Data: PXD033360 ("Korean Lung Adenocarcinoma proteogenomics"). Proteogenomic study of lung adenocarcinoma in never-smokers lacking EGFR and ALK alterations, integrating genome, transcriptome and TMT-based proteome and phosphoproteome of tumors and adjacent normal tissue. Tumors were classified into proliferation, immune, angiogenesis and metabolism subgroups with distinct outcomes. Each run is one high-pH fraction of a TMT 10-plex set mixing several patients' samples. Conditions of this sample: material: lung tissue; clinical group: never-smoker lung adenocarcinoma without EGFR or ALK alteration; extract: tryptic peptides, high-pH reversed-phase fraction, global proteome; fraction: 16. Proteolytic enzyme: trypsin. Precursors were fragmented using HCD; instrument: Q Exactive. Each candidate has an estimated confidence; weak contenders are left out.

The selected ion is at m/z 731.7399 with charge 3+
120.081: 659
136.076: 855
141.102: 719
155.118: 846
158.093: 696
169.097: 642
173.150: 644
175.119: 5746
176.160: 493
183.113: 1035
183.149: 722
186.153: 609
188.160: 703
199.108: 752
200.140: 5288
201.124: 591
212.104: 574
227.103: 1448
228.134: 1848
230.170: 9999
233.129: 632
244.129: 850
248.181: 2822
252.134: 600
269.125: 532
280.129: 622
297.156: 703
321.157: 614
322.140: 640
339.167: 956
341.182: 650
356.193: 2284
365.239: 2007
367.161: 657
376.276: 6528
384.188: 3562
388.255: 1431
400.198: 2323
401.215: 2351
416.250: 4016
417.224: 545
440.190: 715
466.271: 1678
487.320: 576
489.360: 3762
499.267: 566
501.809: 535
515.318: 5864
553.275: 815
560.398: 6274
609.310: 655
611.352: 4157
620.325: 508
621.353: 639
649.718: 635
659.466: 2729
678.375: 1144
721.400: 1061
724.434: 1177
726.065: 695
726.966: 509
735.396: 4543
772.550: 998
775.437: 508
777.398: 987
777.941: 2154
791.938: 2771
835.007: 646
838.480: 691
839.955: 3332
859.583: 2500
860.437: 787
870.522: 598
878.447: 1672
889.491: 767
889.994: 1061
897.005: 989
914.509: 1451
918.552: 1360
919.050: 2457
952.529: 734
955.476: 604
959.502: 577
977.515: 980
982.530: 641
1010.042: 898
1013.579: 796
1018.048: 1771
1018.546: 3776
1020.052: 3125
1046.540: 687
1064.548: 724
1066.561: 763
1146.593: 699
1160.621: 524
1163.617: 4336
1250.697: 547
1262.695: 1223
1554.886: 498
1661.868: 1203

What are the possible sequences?
(tmt)-WVPYRVPNNNLPIPER (prob. 0.99)

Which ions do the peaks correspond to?
175.119 is y1, 401.215 is y3, 611.352 is y5, 724.434 is y6, 838.480 is y7, 952.529 is y8, 1066.561 is y9, 1163.617 is y10, 1262.695 is y11, 839.955 is y14++, 889.491 is y15++, 416.250 is b1, 515.318 is b2, 775.437 is b4, 466.271 is b5++, 621.353 is b8++, 678.375 is b9++, 735.396 is b10++, 791.938 is b11++, 897.005 is b13++, 158.093 is y1-NH3, 384.188 is y3-NH3, 1146.593 is y10-NH3, 1661.868 is y14-NH3, 914.509 is b5-NH3, 1013.579 is b6-NH3, 388.255 is a1, 487.320 is a2, 726.065 is parent-NH3+++, 417.224 is internal PYR, 440.190 is internal PNNN, 553.275 is internal PNNNL, 136.076 is imm Y, 230.170 is cleaved tag, 889.994 is y15++ M+1

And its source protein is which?
Adipocyte enhancer-binding protein 1 (AEBP1, Q8IUX7), residues 717 to 732.